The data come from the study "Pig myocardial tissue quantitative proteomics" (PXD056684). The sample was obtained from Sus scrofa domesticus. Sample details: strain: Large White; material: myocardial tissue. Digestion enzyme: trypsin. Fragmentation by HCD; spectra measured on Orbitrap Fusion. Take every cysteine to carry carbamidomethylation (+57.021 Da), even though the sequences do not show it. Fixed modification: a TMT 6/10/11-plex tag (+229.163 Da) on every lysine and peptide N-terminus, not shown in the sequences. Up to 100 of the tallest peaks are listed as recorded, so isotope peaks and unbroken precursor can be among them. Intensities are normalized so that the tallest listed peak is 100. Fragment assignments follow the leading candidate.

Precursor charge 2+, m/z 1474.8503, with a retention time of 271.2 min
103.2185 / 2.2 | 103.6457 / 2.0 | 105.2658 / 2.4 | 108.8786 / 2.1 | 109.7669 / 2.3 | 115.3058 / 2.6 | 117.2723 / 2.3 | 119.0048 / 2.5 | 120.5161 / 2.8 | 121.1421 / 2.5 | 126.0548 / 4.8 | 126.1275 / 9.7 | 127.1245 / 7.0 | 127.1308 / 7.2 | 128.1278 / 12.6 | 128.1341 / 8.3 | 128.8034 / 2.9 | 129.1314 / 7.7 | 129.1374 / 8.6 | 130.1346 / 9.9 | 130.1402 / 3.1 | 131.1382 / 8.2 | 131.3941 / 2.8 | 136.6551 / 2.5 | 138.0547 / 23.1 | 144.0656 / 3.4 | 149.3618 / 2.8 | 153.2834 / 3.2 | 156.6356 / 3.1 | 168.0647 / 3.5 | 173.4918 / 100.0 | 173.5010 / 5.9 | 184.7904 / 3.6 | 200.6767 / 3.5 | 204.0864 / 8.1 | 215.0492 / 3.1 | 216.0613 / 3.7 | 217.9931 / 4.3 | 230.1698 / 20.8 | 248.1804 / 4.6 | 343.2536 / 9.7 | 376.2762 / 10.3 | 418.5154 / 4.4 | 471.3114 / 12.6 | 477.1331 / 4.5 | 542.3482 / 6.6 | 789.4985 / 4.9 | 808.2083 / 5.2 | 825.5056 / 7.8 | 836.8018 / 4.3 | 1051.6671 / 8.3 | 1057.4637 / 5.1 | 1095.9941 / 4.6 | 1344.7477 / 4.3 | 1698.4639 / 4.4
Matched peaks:
reporter: 126.1275
reporter: 127.1245
reporter: 127.1308
reporter: 128.1278
reporter: 128.1341
reporter: 129.1314
reporter: 129.1374
reporter: 130.1346
reporter: 130.1402
reporter: 131.1382
tag ion: 230.1698
b1: 343.2536
y1: 376.2762
b2: 471.3114
b3: 542.3482
b6: 825.5056
b8: 1051.6671
Best match: IQAPSVILPLPGQSVDQLCVDLK (0.90)
Modifications: only the fixed ones; Calculated monoisotopic mass: 2947.6822 Da; Error: +1.3 ppm; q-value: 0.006; Measured neutral mass: 2947.686 Da; Residues whose order the peaks leave open: P4-V6, P9-L22